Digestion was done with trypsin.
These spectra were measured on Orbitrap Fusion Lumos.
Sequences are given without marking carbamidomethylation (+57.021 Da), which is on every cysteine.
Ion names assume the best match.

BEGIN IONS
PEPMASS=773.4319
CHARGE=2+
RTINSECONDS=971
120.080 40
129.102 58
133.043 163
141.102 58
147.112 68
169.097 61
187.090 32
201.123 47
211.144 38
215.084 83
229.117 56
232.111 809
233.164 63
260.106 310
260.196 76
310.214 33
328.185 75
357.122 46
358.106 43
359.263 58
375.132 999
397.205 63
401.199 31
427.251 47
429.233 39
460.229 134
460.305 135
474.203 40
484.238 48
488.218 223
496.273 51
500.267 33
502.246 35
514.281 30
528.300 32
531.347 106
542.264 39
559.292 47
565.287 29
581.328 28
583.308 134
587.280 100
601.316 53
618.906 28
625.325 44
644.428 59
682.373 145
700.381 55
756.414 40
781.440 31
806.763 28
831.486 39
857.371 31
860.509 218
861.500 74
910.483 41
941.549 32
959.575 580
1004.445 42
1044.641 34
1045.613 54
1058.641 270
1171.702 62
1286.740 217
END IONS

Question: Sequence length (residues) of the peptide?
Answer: It contains 14 residues.

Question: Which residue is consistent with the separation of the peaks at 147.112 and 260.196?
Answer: Gap 113.084: leucine or isoleucine (L/I), residue mass 113.084.

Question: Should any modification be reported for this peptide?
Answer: Negative.

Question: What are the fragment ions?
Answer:
y1-H2O	129.102
a1	133.043
y1	147.112
int. TV	201.123
int. DL	229.117
a2	232.111
b2	260.106
y2	260.196
int. VDL	328.185
b3-H2O	357.122
y3	359.263
b3	375.132
int. SELA	401.199
int. VDLV	427.251
int. VSEL	429.233
b4	488.218
y5	531.347
a5	559.292
b5	587.280
y6	644.428
y8	860.509
y9	959.575
y10	1058.641
y12	1286.740

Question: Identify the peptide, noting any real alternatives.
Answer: CVDLVVSELATVIK
Estimated probability: 0.99